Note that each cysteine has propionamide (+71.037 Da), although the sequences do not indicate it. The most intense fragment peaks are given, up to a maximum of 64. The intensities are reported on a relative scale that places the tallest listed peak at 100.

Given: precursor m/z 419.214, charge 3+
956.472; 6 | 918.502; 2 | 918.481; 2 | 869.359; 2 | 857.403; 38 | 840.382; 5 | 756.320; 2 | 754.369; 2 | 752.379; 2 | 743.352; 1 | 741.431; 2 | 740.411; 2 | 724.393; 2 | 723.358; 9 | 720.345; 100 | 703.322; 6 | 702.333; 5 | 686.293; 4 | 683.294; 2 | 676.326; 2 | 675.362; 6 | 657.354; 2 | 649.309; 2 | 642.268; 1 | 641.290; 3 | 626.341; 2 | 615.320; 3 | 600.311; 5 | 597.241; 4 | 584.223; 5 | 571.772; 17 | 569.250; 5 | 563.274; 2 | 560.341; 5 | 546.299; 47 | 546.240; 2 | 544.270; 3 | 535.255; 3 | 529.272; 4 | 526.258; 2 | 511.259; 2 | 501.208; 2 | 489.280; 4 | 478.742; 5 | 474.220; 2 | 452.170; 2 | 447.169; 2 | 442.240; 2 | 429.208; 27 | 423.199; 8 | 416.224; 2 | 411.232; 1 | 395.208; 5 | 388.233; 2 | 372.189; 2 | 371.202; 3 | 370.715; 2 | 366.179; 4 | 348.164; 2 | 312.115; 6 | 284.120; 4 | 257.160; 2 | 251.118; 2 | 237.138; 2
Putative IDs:
#1 LGEVHCGTNVR - 0.99
Molecular formula: C51H86N18O17S; Matched intensity: 72%; Protein match: Protein-arginine deiminase type-2 (PADI2, Q9Y2J8); Position in protein: 642-652; Organism: Homo sapiens; Neutral mass: 1254.620 Da; Peptide ends: one end was not made by the enzyme; Order not fixed by the main ion series: G2-E3, N9-R11
Peak identities: 257.160 (y2-NH3); 284.120 (internal-HC-CO); 312.115 (internal-HC); 348.164 (internal-EVH-H2O); 366.179 (internal-EVH); 371.202 (y3-NH3); 372.189 (internal-GTNV); 388.233 (y3); 423.199 (internal-GEVH); 429.208 (y7 2+); 447.169 (internal-CGTN); 478.742 (y8 2+); 489.280 (y4); 529.272 (y5-NH3); 546.299 (y5); 571.772 (y10 2+); 702.333 (y6-H2O); 703.322 (y6-NH3); 720.345 (y6); 840.382 (y7-NH3); 857.403 (y7); 956.472 (y8)

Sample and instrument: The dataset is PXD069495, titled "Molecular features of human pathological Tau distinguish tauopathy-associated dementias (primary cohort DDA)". Species sampled: Homo sapiens. Conditions of this sample: material: cerebral cortex; clinical group: Alzheimer disease; extract: sarkosyl-insoluble fraction. Enzymatic digestion was performed using trypsin. Instrument for these spectra: timsTOF Pro.